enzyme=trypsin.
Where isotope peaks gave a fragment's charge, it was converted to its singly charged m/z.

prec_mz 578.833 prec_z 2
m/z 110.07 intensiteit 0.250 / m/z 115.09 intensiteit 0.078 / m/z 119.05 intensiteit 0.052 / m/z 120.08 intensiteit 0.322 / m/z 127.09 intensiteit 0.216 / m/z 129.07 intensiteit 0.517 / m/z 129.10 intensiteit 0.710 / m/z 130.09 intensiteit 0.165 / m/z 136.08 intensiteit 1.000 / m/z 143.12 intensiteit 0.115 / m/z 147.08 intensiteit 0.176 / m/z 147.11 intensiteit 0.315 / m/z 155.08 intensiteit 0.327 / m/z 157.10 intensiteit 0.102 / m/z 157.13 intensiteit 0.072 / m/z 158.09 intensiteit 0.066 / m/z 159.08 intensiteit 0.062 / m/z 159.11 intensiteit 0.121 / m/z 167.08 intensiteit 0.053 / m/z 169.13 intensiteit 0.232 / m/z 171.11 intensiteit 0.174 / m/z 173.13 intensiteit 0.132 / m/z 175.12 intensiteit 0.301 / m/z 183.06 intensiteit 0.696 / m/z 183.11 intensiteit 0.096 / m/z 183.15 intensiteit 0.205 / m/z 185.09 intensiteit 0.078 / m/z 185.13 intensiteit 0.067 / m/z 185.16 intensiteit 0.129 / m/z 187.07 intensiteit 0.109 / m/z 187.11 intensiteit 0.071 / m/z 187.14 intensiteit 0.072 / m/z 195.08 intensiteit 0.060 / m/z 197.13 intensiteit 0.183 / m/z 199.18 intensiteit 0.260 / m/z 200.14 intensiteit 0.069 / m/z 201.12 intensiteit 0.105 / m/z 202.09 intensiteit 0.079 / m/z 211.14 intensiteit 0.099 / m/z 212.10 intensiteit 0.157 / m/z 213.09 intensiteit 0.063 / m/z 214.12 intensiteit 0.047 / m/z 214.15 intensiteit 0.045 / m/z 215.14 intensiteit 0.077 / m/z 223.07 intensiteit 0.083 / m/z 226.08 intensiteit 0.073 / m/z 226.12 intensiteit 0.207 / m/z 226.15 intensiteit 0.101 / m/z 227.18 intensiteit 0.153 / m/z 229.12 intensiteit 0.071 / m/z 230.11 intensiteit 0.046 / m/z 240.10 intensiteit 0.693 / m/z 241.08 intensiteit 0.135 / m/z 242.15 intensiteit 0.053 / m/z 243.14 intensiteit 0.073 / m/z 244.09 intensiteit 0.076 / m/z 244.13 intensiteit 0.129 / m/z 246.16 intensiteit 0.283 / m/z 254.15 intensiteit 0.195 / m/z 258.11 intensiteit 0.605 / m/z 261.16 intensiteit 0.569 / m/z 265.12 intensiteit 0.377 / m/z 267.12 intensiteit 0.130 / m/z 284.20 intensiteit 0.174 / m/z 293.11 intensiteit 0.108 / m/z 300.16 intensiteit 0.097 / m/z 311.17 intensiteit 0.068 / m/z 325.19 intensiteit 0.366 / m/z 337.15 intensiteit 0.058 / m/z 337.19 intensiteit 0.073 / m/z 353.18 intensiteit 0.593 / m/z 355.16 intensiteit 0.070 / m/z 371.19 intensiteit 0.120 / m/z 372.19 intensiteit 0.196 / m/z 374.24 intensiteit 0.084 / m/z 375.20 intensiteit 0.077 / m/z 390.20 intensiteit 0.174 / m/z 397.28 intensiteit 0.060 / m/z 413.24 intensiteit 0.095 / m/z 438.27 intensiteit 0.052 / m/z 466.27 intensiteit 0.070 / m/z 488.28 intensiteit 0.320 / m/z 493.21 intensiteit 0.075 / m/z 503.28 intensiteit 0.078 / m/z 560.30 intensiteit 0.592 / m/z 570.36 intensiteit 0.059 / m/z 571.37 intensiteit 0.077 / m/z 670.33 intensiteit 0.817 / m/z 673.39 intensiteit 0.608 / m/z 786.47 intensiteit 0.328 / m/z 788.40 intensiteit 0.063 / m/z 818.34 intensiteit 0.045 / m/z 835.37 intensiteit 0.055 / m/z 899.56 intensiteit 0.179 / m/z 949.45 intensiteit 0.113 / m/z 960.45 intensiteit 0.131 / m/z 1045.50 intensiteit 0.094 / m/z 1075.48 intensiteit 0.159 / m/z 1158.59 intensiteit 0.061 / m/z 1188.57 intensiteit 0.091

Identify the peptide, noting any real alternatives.
EQIILGLENK, very strong, 99%

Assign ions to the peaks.
129.10  y1-H2O
240.10  b2-H2O
673.39  y6
258.11  b2
353.18  b3-H2O
560.30  y5
261.16  y2
786.47  y7
147.11  y1
372.19  y3-H2O
899.56  y8
284.20  ILG internal
390.20  y3
130.09  y1-NH3
241.08  b2-NH3
244.13  y2-NH3
371.19  b3
300.16  GLE internal
413.24  LGLE internal
503.28  y4
466.27  b4-H2O
397.28  IILG internal
230.11  a2

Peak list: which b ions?
b2 and b3.